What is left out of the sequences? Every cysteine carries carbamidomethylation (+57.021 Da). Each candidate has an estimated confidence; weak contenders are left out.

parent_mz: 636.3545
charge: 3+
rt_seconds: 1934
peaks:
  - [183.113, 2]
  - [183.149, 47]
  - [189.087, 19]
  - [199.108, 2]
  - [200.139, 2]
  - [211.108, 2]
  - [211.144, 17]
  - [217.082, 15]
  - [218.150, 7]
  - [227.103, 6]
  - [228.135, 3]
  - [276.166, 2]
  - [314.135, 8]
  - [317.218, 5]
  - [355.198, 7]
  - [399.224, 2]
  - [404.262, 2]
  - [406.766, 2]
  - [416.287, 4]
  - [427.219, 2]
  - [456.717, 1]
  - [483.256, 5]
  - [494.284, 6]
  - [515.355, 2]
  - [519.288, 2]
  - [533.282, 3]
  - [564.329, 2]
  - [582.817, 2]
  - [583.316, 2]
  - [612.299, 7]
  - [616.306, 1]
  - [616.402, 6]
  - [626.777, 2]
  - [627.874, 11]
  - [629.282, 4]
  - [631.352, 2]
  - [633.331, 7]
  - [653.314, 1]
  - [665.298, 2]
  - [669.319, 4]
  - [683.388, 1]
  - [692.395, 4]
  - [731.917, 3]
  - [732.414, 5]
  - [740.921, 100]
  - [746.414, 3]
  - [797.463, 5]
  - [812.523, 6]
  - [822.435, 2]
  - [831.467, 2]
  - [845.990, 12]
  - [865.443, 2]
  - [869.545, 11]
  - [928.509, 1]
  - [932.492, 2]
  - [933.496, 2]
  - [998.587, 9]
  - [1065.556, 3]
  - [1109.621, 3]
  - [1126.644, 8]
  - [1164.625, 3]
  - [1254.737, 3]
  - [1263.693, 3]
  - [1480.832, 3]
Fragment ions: int. PI-CO = 183.149, a(2) = 189.087, int. EP-CO = 199.108, y(2)-H2O = 200.139, int. PI = 211.144, b(2) = 217.082, y(2) = 218.150, int. EP = 227.103, b(3) = 314.135, y(3) = 317.218, int. PEK = 355.198, a(4) = 399.224, y(8)++ = 406.766, y(4) = 416.287, b(4) = 427.219, int. PEKQ = 483.256, y(5) = 515.355, y(16)+++ = 564.329, int. PEKQE = 612.299, y(6) = 616.402, y(12)++ = 627.874, b(6) = 653.314, int. PEKQEG = 669.319, y(13)-H2O++ = 683.388, y(13)++ = 692.395, y(14)-H2O++ = 731.917, y(14)-NH3++ = 732.414, y(14)++ = 740.921, y(15)++ = 797.463, y(8) = 812.523, y(16)++ = 845.990, y(9) = 869.545, y(10) = 998.587, y(11)-NH3 = 1109.621, y(11) = 1126.644, y(12) = 1254.737, y(14) = 1480.832
Sequence: SEPIPEKQEGPVTVVVAK
Assignment confidence: almost certain, 99%
Formula: C85H143N21O28
Calculated monoisotopic mass: 1906.0411 Da
Share of listed intensity explained: 84%
Backbone bonds with an ion: 14 of 17
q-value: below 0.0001
Precursor neutral mass: 1906.042 Da
Residues the ladder does not order: S1-E2, P11-V12, A17-K18

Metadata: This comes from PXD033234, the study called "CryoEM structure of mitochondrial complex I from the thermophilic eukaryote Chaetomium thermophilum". Organism: Thermochaetoides thermophila. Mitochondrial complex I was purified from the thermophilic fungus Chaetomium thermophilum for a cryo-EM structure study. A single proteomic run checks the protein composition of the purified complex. Experimental condition: material: purified mitochondrial complex I. The protease here was trypsin. The fragmentation method was HCD, and the measurements were made on Orbitrap Fusion Lumos.